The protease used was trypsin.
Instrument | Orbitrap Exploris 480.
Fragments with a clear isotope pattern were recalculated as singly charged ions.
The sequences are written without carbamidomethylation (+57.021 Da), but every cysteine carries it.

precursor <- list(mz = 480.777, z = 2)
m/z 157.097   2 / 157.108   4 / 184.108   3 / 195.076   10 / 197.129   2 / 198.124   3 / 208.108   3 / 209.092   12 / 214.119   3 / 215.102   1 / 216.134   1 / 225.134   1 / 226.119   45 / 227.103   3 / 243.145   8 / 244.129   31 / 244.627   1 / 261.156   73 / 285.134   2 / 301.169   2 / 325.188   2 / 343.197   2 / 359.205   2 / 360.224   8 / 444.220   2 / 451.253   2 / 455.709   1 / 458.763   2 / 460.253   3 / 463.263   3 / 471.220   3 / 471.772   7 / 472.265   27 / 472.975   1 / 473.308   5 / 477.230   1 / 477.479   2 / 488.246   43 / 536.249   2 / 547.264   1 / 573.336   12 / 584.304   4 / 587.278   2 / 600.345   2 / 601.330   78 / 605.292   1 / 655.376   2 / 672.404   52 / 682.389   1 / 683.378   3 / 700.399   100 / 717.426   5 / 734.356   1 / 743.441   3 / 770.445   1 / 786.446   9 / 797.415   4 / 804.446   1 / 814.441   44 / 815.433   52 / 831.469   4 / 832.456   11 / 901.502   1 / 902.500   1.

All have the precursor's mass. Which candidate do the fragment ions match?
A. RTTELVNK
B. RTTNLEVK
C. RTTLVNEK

RTTELVNK, candidate A.

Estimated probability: 99%
What each peak is:
* 261.156 = y2
* 360.224 = y3
* 473.308 = y4
* 804.446 = y7
* 359.205 = b3
* 488.246 = b4
* 244.627 = b4^2
* 601.330 = b5
* 301.169 = b5^2
* 700.399 = b6
* 814.441 = b7
* 243.145 = y2-H2O
* 244.129 = y2-NH3
* 343.197 = y3-NH3
* 471.220 = b4-NH3
* 584.304 = b5-NH3
* 682.389 = b6-H2O
* 683.378 = b6-NH3
* 797.415 = b7-NH3
* 460.253 = a4
* 573.336 = a5
* 672.404 = a6
* 786.446 = a7
* 471.772 = p-H2O^2
* 472.265 = p-NH3^2
* 214.119 = internal-VN